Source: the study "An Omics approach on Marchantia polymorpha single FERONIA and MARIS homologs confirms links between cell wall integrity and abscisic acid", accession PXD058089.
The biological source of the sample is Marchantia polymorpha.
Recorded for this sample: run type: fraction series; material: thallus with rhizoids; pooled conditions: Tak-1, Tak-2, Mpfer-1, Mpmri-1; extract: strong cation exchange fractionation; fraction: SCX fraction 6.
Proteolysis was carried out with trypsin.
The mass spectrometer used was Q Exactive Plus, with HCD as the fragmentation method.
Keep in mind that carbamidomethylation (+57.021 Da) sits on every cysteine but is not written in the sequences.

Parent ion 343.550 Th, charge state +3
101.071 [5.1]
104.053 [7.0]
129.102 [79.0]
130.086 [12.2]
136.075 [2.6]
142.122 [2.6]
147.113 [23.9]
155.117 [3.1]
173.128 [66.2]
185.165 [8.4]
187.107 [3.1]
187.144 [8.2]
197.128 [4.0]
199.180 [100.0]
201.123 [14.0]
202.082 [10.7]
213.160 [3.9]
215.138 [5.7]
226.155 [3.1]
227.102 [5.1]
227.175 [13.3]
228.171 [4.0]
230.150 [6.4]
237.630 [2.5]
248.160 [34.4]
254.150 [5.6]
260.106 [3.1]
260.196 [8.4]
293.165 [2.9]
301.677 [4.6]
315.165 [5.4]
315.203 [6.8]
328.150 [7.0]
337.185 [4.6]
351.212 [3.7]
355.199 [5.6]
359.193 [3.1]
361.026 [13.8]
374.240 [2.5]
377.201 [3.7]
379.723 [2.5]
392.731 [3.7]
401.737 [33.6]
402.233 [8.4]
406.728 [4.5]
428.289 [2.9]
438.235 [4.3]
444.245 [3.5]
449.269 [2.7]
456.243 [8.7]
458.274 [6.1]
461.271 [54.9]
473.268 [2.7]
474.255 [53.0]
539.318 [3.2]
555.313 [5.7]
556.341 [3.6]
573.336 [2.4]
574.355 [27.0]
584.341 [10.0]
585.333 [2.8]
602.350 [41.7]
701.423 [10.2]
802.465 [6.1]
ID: LITVKPETK
Chance of being right: 0.99
Modifications: none; Intensity explained: 73%; Stretches of unproven order: none
Fragment ions:
mz,ion
147.11,y_1 +K
248.16,y_2 +T
377.20,y_3 +E
474.26,y_4 +P
237.63,y_4^2
602.35,y_5 +K
301.68,y_5^2
701.42,y_6 +V
351.21,y_6^2
802.47,y_7 +T
401.74,y_7^2
458.27,y_8^2 +I
227.18,b_2 +LI
129.10,y_1-H2O
130.09,y_1-NH3
230.15,y_2-H2O
359.19,y_3-H2O
456.24,y_4-H2O
584.34,y_5-H2O
293.17,y_5-NH3^2
392.73,y_7-H2O^2
449.27,y_8-H2O^2
199.18,a_2
173.13,int. TV-CO
187.14,int. IT-CO
197.13,int. IT-H2O
201.12,int. TV
215.14,int. IT
226.16,int. KP
227.10,int. PE
228.17,int. VK
328.15,int. PET
337.19,int. KPE-H2O
355.20,int. KPE